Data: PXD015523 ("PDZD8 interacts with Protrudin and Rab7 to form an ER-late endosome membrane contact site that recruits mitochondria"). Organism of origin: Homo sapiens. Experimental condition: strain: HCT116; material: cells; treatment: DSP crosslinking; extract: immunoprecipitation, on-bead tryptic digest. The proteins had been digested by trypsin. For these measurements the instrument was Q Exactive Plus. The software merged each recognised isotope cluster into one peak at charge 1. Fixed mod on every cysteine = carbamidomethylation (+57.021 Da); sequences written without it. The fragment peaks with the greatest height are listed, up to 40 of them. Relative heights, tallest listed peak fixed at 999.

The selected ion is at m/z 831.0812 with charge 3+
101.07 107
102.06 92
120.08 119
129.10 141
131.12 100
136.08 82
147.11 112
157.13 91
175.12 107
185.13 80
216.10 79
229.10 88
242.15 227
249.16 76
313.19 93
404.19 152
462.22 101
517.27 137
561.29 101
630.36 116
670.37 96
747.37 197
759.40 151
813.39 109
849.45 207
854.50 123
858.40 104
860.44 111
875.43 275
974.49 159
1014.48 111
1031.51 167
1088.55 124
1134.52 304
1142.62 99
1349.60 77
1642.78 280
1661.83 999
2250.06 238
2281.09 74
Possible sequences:
* LQLDLHEPPVSQCVQWVDEAK: firm
Mass error: +0.2 ppm | Matched intensity: 48% | Source protein: Lysine-specific demethylase 9 (RSBN1, Q5VWQ0) | Location: 634-654 | Measured neutral mass: 2490.222 Da | Stretches of unproven order: L1-Q2, L3-E7, P8-V10, S11-Q12, D18-A20
Peak labels:
101.07 107 Imm-Q
102.06 92 Imm-E
120.08 119 ?
129.10 141 y1-H2O
131.12 100 ?
136.08 82 ?
147.11 112 y1
157.13 91 ?
175.12 107 ?
185.13 80 ?
216.10 79 int(SQ)
229.10 88 ?
242.15 227 b2
249.16 76 ?
313.19 93 ?
404.19 152 ?
462.22 101 y4
517.27 137 ?
561.29 101 y5
630.36 116 ?
670.37 96 ?
747.37 197 y6
759.40 151 ?
813.39 109 y14-NH3^2+
849.45 207 b7
854.50 123 ?
858.40 104 y7-NH3
860.44 111 ?
875.43 275 y7
974.49 159 y8
1014.48 111 ?
1031.51 167 ?
1088.55 124 ?
1134.52 304 y9
1142.62 99 b10
1349.60 77 y11
1642.78 280 y14
1661.83 999 ?
2250.06 238 y19
2281.09 74 ?